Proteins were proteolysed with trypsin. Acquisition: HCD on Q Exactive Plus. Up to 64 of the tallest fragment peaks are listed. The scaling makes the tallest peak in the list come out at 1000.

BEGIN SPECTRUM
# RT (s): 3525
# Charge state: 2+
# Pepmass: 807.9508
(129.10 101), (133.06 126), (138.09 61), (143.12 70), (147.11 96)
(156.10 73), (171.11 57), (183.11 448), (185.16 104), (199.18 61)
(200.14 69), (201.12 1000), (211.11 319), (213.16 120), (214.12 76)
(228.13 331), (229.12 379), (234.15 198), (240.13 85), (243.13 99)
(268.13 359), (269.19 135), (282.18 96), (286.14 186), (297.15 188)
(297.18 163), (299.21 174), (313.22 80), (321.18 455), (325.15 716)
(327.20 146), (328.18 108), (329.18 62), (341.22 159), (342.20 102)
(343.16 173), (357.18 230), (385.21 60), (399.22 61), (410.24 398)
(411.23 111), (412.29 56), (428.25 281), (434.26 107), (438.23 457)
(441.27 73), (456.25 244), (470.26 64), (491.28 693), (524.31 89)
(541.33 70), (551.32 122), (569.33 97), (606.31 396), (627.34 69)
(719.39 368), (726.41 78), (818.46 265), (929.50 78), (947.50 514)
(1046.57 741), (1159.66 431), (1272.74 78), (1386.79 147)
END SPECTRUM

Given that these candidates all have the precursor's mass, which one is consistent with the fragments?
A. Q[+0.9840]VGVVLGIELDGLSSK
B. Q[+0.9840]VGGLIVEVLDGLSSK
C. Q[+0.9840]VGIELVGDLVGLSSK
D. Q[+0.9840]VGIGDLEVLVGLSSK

Selected: B, Q[+0.9840]VGGLIVEVLDGLSSK. Matched ions (b and y): 11 for A, 18 for B, 10 for C and 11 for D.

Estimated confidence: 0.99
Identified fragments:
mz,ion
129.10,y1-H2O
143.12,int(GL-CO)
147.11,y1
171.11,int(GL)
185.16,int(IV-CO)
201.12,a2
211.11,b2-H2O
213.16,int(IV)
214.12,int(VGG)
228.13,int(GGL)
229.12,b2
234.15,y2
268.13,b3-H2O
286.14,b3
321.18,y3
325.15,b4-H2O
327.20,int(VGGL)
328.18,int(VEV)
341.22,int(GGLI)
342.20,int(IVE)
343.16,b4
385.21,int(VLDG)
399.22,int(LDGL)
428.25,a5
434.26,y4
438.23,b5-H2O
441.27,int(IVEV)
456.25,b5
491.28,y5
541.33,a6
551.32,b6-H2O
569.33,b6
606.31,y6
719.39,y7
818.46,y8
929.50,y9-H2O
947.50,y9
1046.57,y10
1159.66,y11
1272.74,y12
1386.79,y14